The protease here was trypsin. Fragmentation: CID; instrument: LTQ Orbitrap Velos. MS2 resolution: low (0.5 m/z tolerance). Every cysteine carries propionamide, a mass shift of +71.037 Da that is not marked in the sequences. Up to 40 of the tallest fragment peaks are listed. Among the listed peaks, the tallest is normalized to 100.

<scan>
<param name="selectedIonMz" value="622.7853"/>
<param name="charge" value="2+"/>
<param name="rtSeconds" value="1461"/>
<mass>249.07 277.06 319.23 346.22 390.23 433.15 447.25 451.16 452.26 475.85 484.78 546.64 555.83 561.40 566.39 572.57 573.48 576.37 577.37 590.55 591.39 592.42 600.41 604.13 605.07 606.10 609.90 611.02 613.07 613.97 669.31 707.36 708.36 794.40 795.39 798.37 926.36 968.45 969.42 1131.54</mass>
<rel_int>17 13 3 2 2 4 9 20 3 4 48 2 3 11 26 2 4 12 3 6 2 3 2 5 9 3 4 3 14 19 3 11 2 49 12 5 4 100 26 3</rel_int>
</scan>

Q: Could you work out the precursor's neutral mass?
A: Evaluating 2 × (m/z − 1.00728) gives 1243.556 Da.

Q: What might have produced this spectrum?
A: IYCSMEGATAK (prob. 0.99)

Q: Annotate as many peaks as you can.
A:
249.07 → a2
277.06 → b2
319.23 → y3
390.23 → y4
433.15 → b3-H2O
447.25 → y5
451.16 → b3
452.26 → b3 M+1
475.85 → y9-H2O++
484.78 → y9++
566.39 → y10++
576.37 → y6
577.37 → y6 M+1
613.97 → precursor-H2O++
669.31 → b5
707.36 → y7
708.36 → y7 M+1
794.40 → y8
795.39 → y8 M+1
798.37 → b6
926.36 → b8
968.45 → y9
969.42 → y9 M+1
1131.54 → y10

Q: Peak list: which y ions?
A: y3, y4, y5, y6, y7, y8, y9 and y10.

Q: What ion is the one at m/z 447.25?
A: The m/z 447.25 peak is y5, meaning the last 5 residues (GATAK), charge 1+.

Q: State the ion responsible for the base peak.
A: The peak at m/z 968.45 comes from y9, that is, the last 9 residues (CSMEGATAK), charge 1+.